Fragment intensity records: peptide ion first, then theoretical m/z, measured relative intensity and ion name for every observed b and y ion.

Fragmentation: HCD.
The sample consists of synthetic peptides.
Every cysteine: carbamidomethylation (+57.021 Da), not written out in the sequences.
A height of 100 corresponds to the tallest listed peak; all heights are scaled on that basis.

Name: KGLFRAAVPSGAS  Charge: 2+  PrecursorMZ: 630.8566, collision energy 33
106.0499 [8] (y1)
177.0870 [9] (y2)
186.1237 [2] (b2)
234.1084 [3] (y3)
299.2078 [2] (b3)
321.1405 [6] (y4)
372.7294 [3] (b7^2+)
418.1932 [73] (y5)
422.2636 [21] (b8^2+)
470.7900 [13] (b9^2+)
514.3060 [10] (b10^2+)
517.2617 [5] (y6)
542.8167 [29] (b11^2+)
578.3353 [29] (b12^2+)
602.3773 [3] (b5)
673.4144 [2] (b6)
744.4515 [15] (b7)
843.5200 [100] (b8)
962.5054 [4] (y10)
1027.6047 [7] (b10)
1075.5895 [3] (y11)
1084.6262 [17] (b11)
1132.6110 [14] (y12)
1155.6633 [3] (b12)

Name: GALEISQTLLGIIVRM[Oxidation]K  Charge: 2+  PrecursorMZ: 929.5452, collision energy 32
242.1499 [41] (b3)
294.1482 [7] (y2)
371.1925 [100] (b4)
450.2493 [28] (y3)
484.2766 [28] (b5)
549.3177 [24] (y4)
571.3086 [14] (b6)
644.3945 [7] (y11^2+)
662.4018 [45] (y5)
687.9105 [24] (y12^2+)
699.3672 [7] (b7)
744.4525 [24] (y13^2+)
775.4858 [14] (y6)
800.4149 [17] (b8)
808.9738 [14] (y14^2+)
832.5073 [93] (y7)
865.5159 [10] (y15^2+)
913.4989 [17] (b9)
945.5914 [59] (y8)
1026.5830 [7] (b10)
1058.6754 [38] (y9)
1083.6045 [7] (b11)
1159.7231 [45] (y10)
1196.6885 [7] (b12)
1287.7817 [21] (y11)
1374.8137 [62] (y12)
1487.8978 [14] (y13)

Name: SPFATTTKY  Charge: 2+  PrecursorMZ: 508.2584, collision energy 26
182.0812 [51] (y1)
185.0921 [46] (b2)
310.1761 [20] (y2)
332.1605 [28] (b3)
403.1976 [26] (b4)
411.2238 [11] (y3)
416.2160 [15] (y7^2+)
417.7214 [11] (b8^2+)
464.7424 [99] (y8^2+)
504.2453 [16] (b5)
512.2715 [17] (y4)
605.2930 [6] (b6)
613.3192 [64] (y5)
684.3563 [68] (y6)
706.3406 [8] (b7)
831.4247 [100] (y7)
834.4356 [14] (b8)
928.4775 [5] (y8)

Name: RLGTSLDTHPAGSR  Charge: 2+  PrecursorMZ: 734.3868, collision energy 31
175.1190 [9] (y1)
270.1924 [1] (b2)
319.1725 [2] (y3)
487.2623 [10] (y5)
491.2592 [3] (b9^2+)
575.3042 [4] (b11^2+)
599.7942 [1] (y12^2+)
603.8149 [2] (b12^2+)
624.3212 [4] (y6)
628.3777 [1] (b6)
647.3309 [2] (b13^2+)
656.3362 [4] (y13^2+)
725.3689 [100] (y7)
743.4046 [58] (b7)
840.3959 [3] (y8)
844.4523 [4] (b8)
981.5112 [12] (b9)
1040.5120 [3] (y10)
1198.5811 [3] (y12)
1293.6545 [4] (b13)
1311.6652 [8] (y13)

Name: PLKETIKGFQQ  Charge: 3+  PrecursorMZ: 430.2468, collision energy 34
147.0764 [100] (y1)
211.1441 [29] (b2)
234.6445 [3] (b4^2+)
285.1683 [3] (b5^2+)
339.2391 [14] (b3)
341.7103 [3] (b6^2+)
405.7578 [6] (b7^2+)
434.2686 [10] (b8^2+)
468.2816 [22] (b4)
507.8028 [15] (b9^2+)
569.3293 [18] (b5)
571.8320 [8] (b10^2+)
607.3198 [4] (y5)
682.4134 [16] (b6)
810.5084 [4] (b7)
867.5298 [4] (b8)

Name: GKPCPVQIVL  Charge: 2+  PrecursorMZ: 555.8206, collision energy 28
132.1019 [13] (y1)
186.1237 [24] (b2)
231.1703 [29] (y2)
320.1678 [2] (b6^2+)
344.2544 [1] (y3)
384.1971 [32] (b7^2+)
440.7391 [16] (b8^2+)
443.2071 [5] (b4)
490.2733 [4] (b9^2+)
639.3283 [8] (b6)
668.4341 [2] (y6)
767.3868 [57] (b7)
880.4709 [100] (b8)
925.5176 [5] (y8)
979.5394 [16] (b9)

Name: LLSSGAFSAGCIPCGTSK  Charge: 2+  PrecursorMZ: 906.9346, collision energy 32
147.1128 [1] (y1)
227.1754 [11] (b2)
234.1448 [3] (y2)
314.2074 [4] (b3)
335.1925 [1] (y3)
392.2140 [6] (y4)
458.2609 [1] (b5)
529.2980 [2] (b6)
552.2446 [5] (y5)
649.2974 [100] (y6)
676.3665 [2] (b7)
762.3815 [8] (y7)
763.3985 [3] (b8)
922.4121 [4] (y8)
979.4336 [20] (y9)
1050.4707 [13] (y10)
1051.4877 [5] (b11)
1137.5027 [20] (y11)
1284.5712 [13] (y12)
1355.6083 [3] (y13)
1412.6296 [4] (y14)
1499.6617 [2] (y15)
1586.6937 [4] (y16)

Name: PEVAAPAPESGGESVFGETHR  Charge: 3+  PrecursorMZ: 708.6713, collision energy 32
175.1190 [23] (y1)
227.1026 [88] (b2)
300.1484 [4] (y5^2+)
312.1779 [5] (y2)
326.1711 [44] (b3)
373.6826 [9] (y6^2+)
397.2082 [29] (b4)
413.2256 [16] (y3)
423.2169 [6] (y7^2+)
466.7329 [3] (y8^2+)
468.2453 [29] (b5)
542.2681 [5] (y4)
565.2980 [12] (b6)
588.2756 [5] (y11^2+)
599.2896 [44] (y5)
631.7916 [11] (y12^2+)
636.3351 [38] (b7)
696.3129 [4] (y13^2+)
744.8393 [100] (y14^2+)
746.3580 [70] (y6)
780.3578 [10] (y15^2+)
828.8843 [46] (y16^2+)
845.4265 [17] (y7)
862.4305 [7] (b9)
864.4028 [17] (y17^2+)
932.4584 [33] (y8)
949.4625 [4] (b10)
1061.5011 [8] (y9)
1118.5225 [11] (y10)
1175.5439 [18] (y11)
1262.5760 [30] (y12)
1391.6187 [7] (y13)
1488.6714 [18] (y14)

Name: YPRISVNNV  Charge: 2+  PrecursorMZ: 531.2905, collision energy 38
118.0863 [14] (y1)
232.1292 [14] (y2)
261.1234 [2] (b2)
309.1739 [9] (b5^2+)
417.2245 [27] (b3)
472.7511 [2] (b8^2+)
530.3085 [9] (b4)
617.3406 [63] (b5)
716.4090 [54] (b6)
801.4577 [5] (y7)
830.4519 [100] (b7)
898.5105 [10] (y8)
944.4948 [29] (b8)

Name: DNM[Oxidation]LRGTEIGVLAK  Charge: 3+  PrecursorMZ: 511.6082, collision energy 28
147.1128 [15] (y1)
218.1499 [19] (y2)
230.0771 [18] (b2)
300.7076 [11] (y6^2+)
323.6525 [4] (b5^2+)
331.2340 [22] (y3)
377.1125 [15] (b3)
402.6871 [3] (b7^2+)
430.3024 [10] (y4)
467.2084 [6] (b8^2+)
487.3239 [100] (y5)
522.3140 [29] (y10^2+)
552.2611 [3] (b10^2+)
578.8561 [63] (y11^2+)
600.4079 [46] (y6)
646.2977 [4] (b5)
652.3738 [72] (y12^2+)
703.3192 [3] (b6)
709.3952 [8] (y13^2+)
729.4505 [17] (y7)
804.3669 [6] (b7)
887.5197 [6] (y9)
933.4095 [26] (b8)
1103.5150 [2] (b10)